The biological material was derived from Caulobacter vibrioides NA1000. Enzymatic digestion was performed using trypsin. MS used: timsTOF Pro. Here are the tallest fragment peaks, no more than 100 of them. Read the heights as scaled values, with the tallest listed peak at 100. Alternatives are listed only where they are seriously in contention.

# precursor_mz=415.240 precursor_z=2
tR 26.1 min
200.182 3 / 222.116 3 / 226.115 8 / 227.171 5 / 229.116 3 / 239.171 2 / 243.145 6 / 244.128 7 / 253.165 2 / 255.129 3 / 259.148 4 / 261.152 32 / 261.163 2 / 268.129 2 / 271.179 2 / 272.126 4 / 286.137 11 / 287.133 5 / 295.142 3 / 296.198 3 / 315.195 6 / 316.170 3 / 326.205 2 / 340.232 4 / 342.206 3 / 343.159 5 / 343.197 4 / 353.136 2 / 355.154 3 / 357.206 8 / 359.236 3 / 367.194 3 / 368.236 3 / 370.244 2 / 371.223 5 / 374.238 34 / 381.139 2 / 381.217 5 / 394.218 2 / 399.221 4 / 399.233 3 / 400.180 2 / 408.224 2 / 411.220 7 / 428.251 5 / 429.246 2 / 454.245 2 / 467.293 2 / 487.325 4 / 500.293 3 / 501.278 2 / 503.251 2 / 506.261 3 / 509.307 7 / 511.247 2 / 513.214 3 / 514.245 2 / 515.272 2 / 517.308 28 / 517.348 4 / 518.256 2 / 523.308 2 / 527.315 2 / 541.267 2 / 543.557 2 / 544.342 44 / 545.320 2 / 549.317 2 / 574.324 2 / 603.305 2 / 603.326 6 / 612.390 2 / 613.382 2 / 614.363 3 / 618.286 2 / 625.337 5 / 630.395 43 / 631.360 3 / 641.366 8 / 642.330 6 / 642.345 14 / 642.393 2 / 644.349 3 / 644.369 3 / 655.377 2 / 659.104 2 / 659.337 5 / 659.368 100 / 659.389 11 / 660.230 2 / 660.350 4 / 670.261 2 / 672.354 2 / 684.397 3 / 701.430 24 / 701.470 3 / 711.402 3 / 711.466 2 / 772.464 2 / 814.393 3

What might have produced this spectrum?
GLDGIINK
Estimated confidence: secure, 99%

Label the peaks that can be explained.
659.368 [y6] | 544.342 [y5] | 374.238 [y3] | 261.152 [y2] | 642.345 [y6-NH3] | 286.137 [b3] | 244.128 [y2-NH3] | 243.145 [y2-H2O] | 343.159 [b4] | 399.221 [int. LDGI] | 487.325 [y4] | 229.116 [int. LD] | 268.129 [b3-H2O] | 527.315 [y5-NH3]

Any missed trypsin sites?
None present.

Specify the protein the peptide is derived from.
Glutamine synthetase (glnA, A0A0H3C9D7), residues 379 to 386.